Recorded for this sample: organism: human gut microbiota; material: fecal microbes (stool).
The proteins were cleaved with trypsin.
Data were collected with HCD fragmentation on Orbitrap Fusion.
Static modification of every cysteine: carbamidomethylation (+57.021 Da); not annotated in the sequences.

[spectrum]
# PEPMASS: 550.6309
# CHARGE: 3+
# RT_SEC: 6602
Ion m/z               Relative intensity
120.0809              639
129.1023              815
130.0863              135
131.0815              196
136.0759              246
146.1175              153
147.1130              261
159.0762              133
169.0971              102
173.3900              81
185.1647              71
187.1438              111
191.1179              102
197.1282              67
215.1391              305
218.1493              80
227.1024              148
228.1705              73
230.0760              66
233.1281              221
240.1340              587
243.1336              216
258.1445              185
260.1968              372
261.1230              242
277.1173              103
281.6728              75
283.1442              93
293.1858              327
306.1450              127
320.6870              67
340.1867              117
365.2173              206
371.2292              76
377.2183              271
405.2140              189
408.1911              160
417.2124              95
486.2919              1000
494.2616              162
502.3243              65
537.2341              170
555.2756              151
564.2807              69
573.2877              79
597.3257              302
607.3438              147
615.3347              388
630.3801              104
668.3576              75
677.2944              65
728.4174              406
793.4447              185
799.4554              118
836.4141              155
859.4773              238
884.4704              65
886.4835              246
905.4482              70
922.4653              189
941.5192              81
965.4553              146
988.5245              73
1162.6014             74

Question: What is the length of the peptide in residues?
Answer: Its length is 14 residues.

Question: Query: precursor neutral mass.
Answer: It is 1648.871 Da, since (m/z − 1.00728) × 3 gives that value.

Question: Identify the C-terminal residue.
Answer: The residue is lysine (K).

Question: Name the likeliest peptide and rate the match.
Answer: VKPYFESAIEPELK
Probability: 99%

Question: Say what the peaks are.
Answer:
mz,ion
147.1130,y1
260.1968,y2
486.2919,y4
615.3347,y5
728.4174,y6
799.4554,y7
886.4835,y8
1162.6014,y10
228.1705,b2
922.4653,b8
129.1023,y1-18
130.0863,y1-17
371.2292,y3-18
597.3257,y5-18
573.2877,y10-17(2+)
417.2124,b7-18(2+)
905.4482,b8-17
340.1867,internal-IEP
408.1911,internal-PYF
537.2341,internal-PYFE
120.0809,F immonium
136.0759,Y immonium

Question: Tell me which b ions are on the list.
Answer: b2 and b8.